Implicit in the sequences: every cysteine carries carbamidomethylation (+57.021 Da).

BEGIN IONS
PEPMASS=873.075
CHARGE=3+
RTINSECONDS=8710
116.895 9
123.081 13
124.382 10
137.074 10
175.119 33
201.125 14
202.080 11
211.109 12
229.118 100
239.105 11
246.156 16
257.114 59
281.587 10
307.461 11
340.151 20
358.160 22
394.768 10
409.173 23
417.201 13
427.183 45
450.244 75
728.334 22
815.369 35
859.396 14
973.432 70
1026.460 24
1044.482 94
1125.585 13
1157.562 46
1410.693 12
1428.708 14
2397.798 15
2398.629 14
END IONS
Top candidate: (ac)-DVTSLDWNSEGTLLATGSYDGFAR
ID confidence: 0.90
Mods: acetylation on the N-terminus
Calculated monoisotopic mass: 2616.1980 Da
Explained intensity: 86%
Backbone bonds with an ion: 12 of 23
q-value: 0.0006
From protein: F-box-like/WD repeat-containing protein TBL1XR1 (Tbl1xr1, Q8BHJ5)
Precursor neutral mass: 2616.203 Da
Residues the ladder does not order: D1-V2, S4-W7, S9-E10, G11-L13, A15-G17, Y19-D20, G21-F22
Matched peaks:
- y1 +R, 175.119
- y2 +A, 246.156
- y4 +GF, 450.244
- y6 +YD, 728.334
- y7 +S, 815.369
- y10 +ATG, 1044.482
- y11 +L, 1157.562
- y14 +GTL, 1428.708
- b2 +(ac)-DV, 257.114
- b3 +T, 358.160
- b7, 859.396
- b8 +N, 973.432
- y10-H2O, 1026.460
- y14-H2O, 1410.693
- b2-H2O, 239.105
- b3-H2O, 340.151
- b4-H2O, 427.183
- a2, 229.118
- int(VT), 201.125
- int(NS), 202.080
- int(TGSY), 409.173
- int(TSLD), 417.201

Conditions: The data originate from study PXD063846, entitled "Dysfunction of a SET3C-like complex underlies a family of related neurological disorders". This sample is of Mus musculus origin. Sample conditions: strain: Flp-In T-REx 293; material: cells; genotype: TBLR1 knockout; treatment: bait: wild-type TBLR1-mCherry. The proteins underwent trypsin digestion. Spectra were acquired by HCD fragmentation.